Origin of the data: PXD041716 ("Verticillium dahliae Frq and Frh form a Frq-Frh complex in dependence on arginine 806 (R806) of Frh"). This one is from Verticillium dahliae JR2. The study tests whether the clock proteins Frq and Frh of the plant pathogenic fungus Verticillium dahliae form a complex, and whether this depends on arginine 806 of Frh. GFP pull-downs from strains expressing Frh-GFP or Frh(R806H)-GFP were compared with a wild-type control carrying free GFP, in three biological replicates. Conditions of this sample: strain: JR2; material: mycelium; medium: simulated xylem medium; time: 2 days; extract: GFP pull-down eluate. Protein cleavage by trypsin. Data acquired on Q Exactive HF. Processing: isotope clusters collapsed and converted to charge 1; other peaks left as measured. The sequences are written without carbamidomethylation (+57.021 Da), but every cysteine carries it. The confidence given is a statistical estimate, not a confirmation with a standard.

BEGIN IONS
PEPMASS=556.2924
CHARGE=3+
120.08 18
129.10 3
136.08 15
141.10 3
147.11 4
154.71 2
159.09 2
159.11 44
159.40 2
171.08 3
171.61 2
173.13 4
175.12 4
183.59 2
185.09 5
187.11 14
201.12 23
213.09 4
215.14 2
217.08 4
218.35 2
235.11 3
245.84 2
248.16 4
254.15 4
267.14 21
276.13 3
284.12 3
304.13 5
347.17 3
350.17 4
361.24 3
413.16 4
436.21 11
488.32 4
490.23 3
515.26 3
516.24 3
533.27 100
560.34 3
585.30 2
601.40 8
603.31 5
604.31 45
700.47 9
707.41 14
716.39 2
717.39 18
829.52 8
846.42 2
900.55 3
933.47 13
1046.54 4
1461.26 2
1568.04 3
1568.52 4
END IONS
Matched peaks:
Imm-Y: 136.08
a2: 159.11
internal-SI-28: 173.13
y1: 175.12
internal-PS: 185.09
b2: 187.11
internal-SI: 201.12
internal-SE: 217.08
internal-YA: 235.11
y5^2: 267.14
b3: 350.17
y4: 436.21
b5-18: 490.23
y5-18: 515.26
y5-17: 516.24
y5: 533.27
b6-18: 603.31
y6: 604.31
b7-18: 716.39
y7: 717.39
y8: 846.42
y9: 933.47
y10: 1046.54
Match: SVYASILSEIAPSSSR
Match probability: 0.99
Mass error: -1.2 ppm
Cleavages seen: 10 of 15
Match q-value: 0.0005
Source protein: 3-hydroxyisobutyrate dehydrogenase (BJF96_g8398, A0A2J8FI88)
Position in protein: 111-126
Order taken from the database: S1-V2, A4-I6